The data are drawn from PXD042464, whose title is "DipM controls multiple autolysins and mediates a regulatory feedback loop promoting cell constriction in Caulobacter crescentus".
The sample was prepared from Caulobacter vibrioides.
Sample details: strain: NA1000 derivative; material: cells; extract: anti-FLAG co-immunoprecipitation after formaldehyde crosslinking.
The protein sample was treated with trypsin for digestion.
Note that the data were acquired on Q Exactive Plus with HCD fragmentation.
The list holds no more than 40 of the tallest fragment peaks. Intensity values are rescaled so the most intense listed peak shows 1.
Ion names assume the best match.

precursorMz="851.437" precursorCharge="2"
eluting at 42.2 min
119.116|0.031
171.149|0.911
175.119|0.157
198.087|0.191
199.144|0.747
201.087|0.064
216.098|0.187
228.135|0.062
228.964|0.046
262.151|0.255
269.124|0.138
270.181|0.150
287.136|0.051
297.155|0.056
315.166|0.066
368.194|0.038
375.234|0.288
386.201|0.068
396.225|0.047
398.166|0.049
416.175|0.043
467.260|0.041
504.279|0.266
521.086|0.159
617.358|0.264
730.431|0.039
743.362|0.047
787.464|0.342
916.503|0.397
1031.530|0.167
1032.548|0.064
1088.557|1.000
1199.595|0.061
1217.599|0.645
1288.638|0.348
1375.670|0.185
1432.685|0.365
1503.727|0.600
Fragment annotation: a2 at 171.149; y1 at 175.119; internal AGS-H2O at 198.087; b2 at 199.144; internal AE at 201.087; internal AGS at 216.098; internal VAG at 228.135; y2 at 262.151; b3 at 270.181; internal AGSA at 287.136; internal VAGS at 315.166; y3 at 375.234; b5-H2O at 396.225; b6-H2O at 467.260; y4 at 504.279; y5 at 617.358; y15-H2O++ at 743.362; y7 at 787.464; y8 at 916.503; y9 at 1031.530; y10 at 1088.557; y11-H2O at 1199.595; y11 at 1217.599; y12 at 1288.638; y13 at 1375.670; y14 at 1432.685; y15 at 1503.727
Assignment: VVAGSAEGDEGLLELSR 99%
Mods: none
Intensity explained: 92%
Cleavages seen: 14 of 16
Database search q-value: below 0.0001
Protein: Histidine--tRNA ligase (hisS, Q9A2P3)
Position in protein: 266-282
Species: Caulobacter vibrioides
Neutral mass: 1700.859 Da
Order not fixed by the main ion series: G11-L12